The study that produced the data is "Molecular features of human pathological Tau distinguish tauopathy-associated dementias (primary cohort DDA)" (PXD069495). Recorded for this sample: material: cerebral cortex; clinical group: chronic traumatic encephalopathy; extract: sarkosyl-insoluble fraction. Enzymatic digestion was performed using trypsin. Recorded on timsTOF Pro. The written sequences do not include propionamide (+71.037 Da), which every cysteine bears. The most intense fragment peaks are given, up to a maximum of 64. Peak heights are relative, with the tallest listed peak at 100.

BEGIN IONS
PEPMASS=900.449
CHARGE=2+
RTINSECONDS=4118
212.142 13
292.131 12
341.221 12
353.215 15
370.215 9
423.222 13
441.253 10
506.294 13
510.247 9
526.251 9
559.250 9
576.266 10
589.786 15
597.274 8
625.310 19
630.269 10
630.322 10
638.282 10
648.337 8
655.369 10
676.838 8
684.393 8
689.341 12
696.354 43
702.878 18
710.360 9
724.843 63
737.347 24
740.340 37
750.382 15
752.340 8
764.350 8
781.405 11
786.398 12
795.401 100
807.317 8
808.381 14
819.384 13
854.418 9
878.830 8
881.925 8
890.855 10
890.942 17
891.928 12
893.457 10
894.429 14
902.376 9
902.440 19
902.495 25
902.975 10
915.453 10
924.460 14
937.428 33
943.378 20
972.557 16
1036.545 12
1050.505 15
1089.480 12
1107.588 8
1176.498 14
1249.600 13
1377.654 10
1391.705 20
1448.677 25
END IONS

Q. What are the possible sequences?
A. VHEEEIAELQAQIQY - secure

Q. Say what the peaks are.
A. 937.428 [b8] | 737.347 [b6] | 625.310 [b11^2] | 1050.505 [b9] | 750.382 [y6] | 589.786 [b10^2] | 808.381 [b7] | 1249.600 [b11] | 423.222 [y3] | 292.131 [y2-18] | 689.341 [b12^2] | 891.928 [precursor-17^2] | 1377.654 [b12]

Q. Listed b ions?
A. b6, b7, b8, b9, b10, b11 and b12.

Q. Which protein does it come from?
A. Neurofilament light polypeptide (NEFL, P07196), residues 226 to 240.